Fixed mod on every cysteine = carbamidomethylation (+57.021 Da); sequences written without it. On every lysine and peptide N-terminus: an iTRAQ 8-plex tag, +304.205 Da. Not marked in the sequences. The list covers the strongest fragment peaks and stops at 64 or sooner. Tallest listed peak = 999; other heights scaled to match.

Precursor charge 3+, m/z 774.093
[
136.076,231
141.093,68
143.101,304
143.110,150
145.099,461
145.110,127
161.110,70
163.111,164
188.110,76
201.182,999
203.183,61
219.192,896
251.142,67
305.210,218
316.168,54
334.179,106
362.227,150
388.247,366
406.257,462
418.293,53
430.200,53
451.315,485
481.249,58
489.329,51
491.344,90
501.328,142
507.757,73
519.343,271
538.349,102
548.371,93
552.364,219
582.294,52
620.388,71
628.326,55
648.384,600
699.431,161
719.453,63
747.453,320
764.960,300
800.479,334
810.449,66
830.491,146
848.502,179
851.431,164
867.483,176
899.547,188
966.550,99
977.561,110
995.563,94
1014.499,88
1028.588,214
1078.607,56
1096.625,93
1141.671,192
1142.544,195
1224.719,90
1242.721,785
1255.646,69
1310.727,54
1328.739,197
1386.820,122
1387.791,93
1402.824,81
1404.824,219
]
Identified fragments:
- 451.315: y1 +K
- 538.349: y2 +S
- 810.449: y5 +GSQ
- 867.483: y6 +G
- 966.550: y7 +V
- 851.431: b6
- 1014.499: b7 +Y
- 1142.544: b8 +Q
- 1255.646: b9 +I
- 648.384: y3-H2O
- 136.076: imm(Y)
- 305.210: intact tag
Call: SLSSDGYQIVVGGSQSK, probability 90%
Monoisotopic mass: 2319.2532 Da
Protein's organism: Penaeus vannamei
Measured neutral mass: 2319.257 Da

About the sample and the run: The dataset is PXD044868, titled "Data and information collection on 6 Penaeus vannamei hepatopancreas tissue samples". The sample under study is from Penaeus vannamei. The proteins underwent trypsin digestion. The instrument in this experiment was Q Exactive HF.